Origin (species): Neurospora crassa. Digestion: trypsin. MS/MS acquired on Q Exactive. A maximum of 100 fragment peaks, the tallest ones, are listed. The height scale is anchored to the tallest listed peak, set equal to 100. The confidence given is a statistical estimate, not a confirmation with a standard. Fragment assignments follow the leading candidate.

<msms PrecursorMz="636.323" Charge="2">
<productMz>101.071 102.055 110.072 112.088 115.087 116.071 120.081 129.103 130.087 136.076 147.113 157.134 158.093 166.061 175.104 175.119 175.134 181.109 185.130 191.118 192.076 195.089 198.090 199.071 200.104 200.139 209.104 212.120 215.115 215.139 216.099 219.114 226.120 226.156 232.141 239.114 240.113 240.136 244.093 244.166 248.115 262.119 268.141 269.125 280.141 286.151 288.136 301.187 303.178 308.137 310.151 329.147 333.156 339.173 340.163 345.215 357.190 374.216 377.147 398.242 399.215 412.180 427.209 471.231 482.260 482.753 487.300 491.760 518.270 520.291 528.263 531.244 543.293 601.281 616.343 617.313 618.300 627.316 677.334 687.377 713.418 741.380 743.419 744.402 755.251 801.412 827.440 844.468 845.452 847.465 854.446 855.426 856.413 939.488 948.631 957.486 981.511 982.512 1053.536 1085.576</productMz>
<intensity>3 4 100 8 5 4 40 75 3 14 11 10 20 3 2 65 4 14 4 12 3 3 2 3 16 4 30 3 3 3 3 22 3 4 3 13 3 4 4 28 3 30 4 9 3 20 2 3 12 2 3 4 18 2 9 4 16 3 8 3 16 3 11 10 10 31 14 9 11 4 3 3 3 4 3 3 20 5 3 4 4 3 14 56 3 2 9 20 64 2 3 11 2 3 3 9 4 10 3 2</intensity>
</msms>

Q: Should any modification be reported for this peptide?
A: Yes. Modification entry: deamidation on Q8.

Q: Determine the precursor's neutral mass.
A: First m/z − 1.00728, then × 2: 1270.631 Da.

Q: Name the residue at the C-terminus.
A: Arginine, i.e. R.

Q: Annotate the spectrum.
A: y1+ = 175.119 | y2+ = 232.141 | y3+ = 303.178 | y5+ = 487.300 | y6+ = 616.343 | y7+ = 687.377 | y8+ = 744.402 | y9+ = 845.452 | y10+ = 982.512 | y10++ = 491.760 | y11+ = 1053.536 | b2+ = 219.114 | b4+ = 427.209 | b5+ = 528.263 | y1-NH3+ = 158.093 | y2-NH3+ = 215.115 | y3-NH3+ = 286.151 | y9-H2O+ = 827.440 | y10-H2O++ = 482.753 | y11-H2O++ = 518.270 | a2+ = 191.118 | a4+ = 399.215 | precursor-H2O++ = 627.316 | int(AI-CO) = 157.134 | int(AH-CO) = 181.109 | int(AI) = 185.130 | int(AH) = 209.104 | int(HT) = 239.114 | int(AAH) = 280.141 | int(AHT) = 310.151 | int(GAQ[Deamidated]A) = 329.147 | immonium H = 110.072 | immonium R-NH3 = 112.088 | immonium F = 120.081

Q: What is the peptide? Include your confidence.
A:
- FAAHTGAQ[Deamidated]AIAGR, 99%

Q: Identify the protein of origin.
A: Small ribosomal subunit protein uS11 (rps-0, Q01291), residues 92 to 104.